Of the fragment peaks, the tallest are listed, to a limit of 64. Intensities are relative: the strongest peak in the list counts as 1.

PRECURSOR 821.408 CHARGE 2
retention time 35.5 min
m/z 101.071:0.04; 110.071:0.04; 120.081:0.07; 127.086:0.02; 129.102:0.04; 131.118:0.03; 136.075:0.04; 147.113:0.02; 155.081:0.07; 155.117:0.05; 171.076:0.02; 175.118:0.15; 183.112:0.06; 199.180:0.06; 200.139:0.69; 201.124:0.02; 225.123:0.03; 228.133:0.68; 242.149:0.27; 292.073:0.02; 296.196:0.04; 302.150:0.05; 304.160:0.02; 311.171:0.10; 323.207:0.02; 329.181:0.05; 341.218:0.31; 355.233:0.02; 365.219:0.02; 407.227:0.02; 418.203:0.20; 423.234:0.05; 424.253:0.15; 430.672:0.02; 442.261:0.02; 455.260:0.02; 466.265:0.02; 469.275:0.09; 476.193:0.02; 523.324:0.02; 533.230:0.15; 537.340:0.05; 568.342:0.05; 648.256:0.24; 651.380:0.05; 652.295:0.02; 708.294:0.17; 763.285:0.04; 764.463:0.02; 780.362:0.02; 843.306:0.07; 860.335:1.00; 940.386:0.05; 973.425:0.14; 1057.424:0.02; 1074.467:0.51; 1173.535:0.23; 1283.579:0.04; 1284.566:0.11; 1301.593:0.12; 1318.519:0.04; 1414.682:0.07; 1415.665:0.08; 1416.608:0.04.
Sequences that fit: {"NIIQVTIPDDDNER": "99%"}
Monoisotopic mass: 1640.8006 Da; Explained intensity: 80%; Protein's organism: Homo sapiens; Neutral mass: 1640.801 Da; Stretches of unproven order: N1-I2
Assignments: 101.071 immonium Q | 175.118 y1 | 183.112 internal VT-H2O | 200.139 a2 | 201.124 internal VT | 228.133 b2 | 242.149 internal IQ | 304.160 y2 | 311.171 internal QVT-H2O | 323.207 b3-H2O | 329.181 internal QVT | 341.218 b3 | 355.233 internal IIQ | 418.203 y3 | 430.672 y7(2+) | 469.275 b4 | 533.230 y4 | 568.342 b5 | 648.256 y5 | 651.380 b6-H2O | 763.285 y6 | 764.463 b7-H2O | 843.306 y7-NH3 | 860.335 y7 | 973.425 y8 | 1074.467 y9 | 1173.535 y10 | 1283.579 y11-H2O | 1284.566 y11-NH3 | 1301.593 y11 | 1414.682 y12

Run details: The sample is from Homo sapiens. Fragmentation was carried out by HCD.